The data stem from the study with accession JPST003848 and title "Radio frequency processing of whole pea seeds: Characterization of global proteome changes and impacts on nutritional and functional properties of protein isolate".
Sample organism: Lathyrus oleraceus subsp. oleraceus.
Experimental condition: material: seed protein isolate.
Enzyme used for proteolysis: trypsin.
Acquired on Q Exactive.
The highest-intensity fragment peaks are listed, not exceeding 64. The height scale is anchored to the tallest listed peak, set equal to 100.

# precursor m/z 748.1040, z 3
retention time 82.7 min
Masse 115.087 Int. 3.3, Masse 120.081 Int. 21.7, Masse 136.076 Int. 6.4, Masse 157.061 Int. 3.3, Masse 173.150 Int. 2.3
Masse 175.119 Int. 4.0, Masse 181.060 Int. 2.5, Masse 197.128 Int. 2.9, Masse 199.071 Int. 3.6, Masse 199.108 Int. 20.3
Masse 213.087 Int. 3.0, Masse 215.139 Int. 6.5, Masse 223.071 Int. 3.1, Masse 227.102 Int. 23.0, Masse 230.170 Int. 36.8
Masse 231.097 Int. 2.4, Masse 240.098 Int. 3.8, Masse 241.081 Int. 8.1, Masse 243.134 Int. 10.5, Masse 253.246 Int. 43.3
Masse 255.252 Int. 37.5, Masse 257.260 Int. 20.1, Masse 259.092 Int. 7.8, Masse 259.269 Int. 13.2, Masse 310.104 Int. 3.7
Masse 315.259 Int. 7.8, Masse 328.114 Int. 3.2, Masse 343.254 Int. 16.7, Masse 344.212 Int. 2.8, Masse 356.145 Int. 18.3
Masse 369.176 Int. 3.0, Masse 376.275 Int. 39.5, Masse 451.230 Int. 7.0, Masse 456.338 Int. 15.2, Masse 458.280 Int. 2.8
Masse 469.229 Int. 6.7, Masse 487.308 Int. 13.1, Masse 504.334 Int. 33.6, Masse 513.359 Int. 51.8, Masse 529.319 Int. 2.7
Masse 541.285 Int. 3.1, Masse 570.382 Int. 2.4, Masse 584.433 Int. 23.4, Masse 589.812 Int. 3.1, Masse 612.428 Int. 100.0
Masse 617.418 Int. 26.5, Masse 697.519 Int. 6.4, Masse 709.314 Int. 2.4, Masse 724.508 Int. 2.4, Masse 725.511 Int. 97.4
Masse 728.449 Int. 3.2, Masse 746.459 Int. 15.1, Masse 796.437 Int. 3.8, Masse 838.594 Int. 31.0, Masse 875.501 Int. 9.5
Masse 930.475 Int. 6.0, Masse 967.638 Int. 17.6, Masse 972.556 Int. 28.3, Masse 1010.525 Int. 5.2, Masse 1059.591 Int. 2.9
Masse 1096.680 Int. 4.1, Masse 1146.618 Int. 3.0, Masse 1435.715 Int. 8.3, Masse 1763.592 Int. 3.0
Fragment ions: y1 376.275, y2 504.334, y3 617.418, y4 746.459, y5 875.501, y6 972.556, y7 1059.591, y8 1146.618, b1 343.254, b2 456.338, b3 513.359, b4 612.428, b5 725.511, b6 838.594, b7 967.638, b8 1096.680, y2-17 487.308, y4-18 728.449, a1 315.259, a4 584.433, a5 697.519, PE-28 internal 199.108, LE-28 internal 215.139, PE internal 227.102, EE-28 internal 231.097, EE-18 internal 241.081, LE internal 243.134, EE internal 259.092, PEE internal 356.145, PEEL internal 469.229, tag ion 230.170
Peptide matches:
* [+229.1629]-LLGVILEESSPEELQK[+229.1629]	confident, 99%
Formula: C95[13C]8H174N20[15N]2O32
Mass error: +1.3 ppm
Matched intensity: 74%
Cleavages seen: 15 of 15
Measured neutral mass: 2241.290 Da